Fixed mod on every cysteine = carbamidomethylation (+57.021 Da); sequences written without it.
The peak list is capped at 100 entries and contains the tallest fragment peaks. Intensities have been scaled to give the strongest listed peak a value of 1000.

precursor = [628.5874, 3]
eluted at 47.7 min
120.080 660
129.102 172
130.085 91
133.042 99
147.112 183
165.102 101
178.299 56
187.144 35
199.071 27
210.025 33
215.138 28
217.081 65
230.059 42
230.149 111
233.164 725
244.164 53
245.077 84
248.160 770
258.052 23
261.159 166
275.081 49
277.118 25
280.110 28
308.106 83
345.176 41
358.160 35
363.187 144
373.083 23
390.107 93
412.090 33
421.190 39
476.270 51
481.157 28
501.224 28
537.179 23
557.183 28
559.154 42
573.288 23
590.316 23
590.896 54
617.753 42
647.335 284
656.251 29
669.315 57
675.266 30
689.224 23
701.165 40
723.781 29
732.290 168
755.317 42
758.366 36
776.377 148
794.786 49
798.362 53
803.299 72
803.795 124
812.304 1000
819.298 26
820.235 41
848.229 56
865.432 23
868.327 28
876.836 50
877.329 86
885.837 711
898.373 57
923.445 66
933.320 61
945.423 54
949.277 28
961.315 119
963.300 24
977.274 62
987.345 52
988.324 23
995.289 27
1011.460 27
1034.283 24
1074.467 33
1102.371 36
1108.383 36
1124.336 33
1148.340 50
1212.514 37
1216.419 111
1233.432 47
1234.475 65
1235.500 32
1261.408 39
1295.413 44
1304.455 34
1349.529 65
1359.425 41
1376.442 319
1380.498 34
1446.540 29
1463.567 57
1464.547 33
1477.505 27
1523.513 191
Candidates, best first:
1. IFCNDCEFEGNLDTK with a sodium ion in place of a proton (+21.982 Da) (unlocalised) (0.90)
From protein: Hydrogenase maturation factor HypA (hypA, Q6M0H0)
Protein positions: 76-90
Peak labels: [(120.080, "Imm-F"), (129.102, "y1-H2O+"), (130.085, "y1-NH3+"), (133.042, "Imm-C(cam)"), (147.112, "y1+"), (199.071, "DT-H2O internal"), (217.081, "DT internal"), (230.149, "y2-H2O+"), (233.164, "a2+"), (248.160, "y2+"), (261.159, "b2+"), (275.081, "CN internal"), (277.118, "FE internal"), (280.110, "FC-CO internal"), (308.106, "FC internal"), (345.176, "y3-H2O+"), (363.187, "y3+"), (390.107, "CND internal"), (421.190, "b3+"), (476.270, "y4+"), (537.179, "FCND internal"), (573.288, "y5-NH3+"), (590.316, "y5+"), (590.896, "y14+++"), (617.753, "y10++"), (647.335, "y6+"), (675.266, "y11++"), (723.781, "y12-NH3++"), (732.290, "y12++"), (758.366, "y7-H2O+"), (776.377, "y7+"), (803.299, "y13-H2O++"), (803.795, "y13-NH3++"), (812.304, "y13++"), (876.836, "y14-H2O++"), (877.329, "y14-NH3++"), (885.837, "y14++"), (923.445, "y8+"), (933.320, "a7+"), (961.315, "b7+"), (1074.467, "y9+"), (1108.383, "b8+"), (1349.529, "y11+"), (1446.540, "y12-NH3+"), (1463.567, "y12+")]

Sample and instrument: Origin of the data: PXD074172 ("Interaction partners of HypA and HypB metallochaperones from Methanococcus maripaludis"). Sampled organism(s): Methanococcus maripaludis. Conditions of this sample: material: Strep-Tactin affinity-purified protein complexes. Peptides were produced with trypsin as the protease. MS instrument: Orbitrap Fusion Lumos.